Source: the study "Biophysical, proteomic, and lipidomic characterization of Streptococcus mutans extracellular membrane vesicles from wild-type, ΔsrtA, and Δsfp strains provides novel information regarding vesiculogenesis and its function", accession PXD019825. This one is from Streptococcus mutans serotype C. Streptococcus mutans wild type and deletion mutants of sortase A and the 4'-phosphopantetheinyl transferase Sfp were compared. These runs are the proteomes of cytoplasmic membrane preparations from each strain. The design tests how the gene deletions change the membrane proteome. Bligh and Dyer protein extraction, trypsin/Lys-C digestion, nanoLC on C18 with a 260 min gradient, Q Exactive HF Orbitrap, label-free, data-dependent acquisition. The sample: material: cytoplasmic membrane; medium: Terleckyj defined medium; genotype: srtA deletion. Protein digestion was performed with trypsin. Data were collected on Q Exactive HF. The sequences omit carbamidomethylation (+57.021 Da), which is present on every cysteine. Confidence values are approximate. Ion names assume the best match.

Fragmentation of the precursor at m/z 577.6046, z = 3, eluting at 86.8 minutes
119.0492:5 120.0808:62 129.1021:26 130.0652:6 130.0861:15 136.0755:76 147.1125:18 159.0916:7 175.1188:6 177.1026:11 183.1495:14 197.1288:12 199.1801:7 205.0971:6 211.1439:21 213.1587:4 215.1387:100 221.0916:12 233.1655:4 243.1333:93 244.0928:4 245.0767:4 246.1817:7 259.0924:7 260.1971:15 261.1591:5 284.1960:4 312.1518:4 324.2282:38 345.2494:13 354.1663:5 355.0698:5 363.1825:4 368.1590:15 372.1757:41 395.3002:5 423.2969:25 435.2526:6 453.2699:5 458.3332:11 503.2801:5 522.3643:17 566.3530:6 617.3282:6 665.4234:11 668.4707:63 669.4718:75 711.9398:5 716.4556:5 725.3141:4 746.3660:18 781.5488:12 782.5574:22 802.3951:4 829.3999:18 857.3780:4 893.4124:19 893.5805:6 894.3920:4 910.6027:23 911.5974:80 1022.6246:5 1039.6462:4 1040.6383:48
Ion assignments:
y1 +K 147.1125
y2 +L 260.1971
y4 +NE 503.2801
y5 +N 617.3282
y6 +E 746.3660
y7 +M[+15.9949] 893.4124
b2 +YG 221.0916
b3 +F 368.1590
b6 +IDE 725.3141
y1-H2O 129.1021
y1-NH3 130.0861
y7-CH4SO 829.3999
imm F 120.0808
imm Y 136.0755
Matches:
  YGFIDEIM[+15.9949]ENNELK (very strong, 99%)
Mods: oxidation on M8
Chemical formula: C76H115N17O27S
Error: +2.9 ppm
Intensity explained: 26%
Protein match: ATP-dependent Clp protease proteolytic subunit (clpP, Q8DST7)
Organism: Streptococcus mutans
Residues whose order the peaks leave open: Y1-G2, I4-E6, N11-E12
Probable second peptide in the scan: IEELPLLVVK (2+, m/z 576.87): b2 243.1333, y2 246.1817, y3 345.2494, b3 372.1757, y4 458.3332, y6 668.4707, y7 781.5488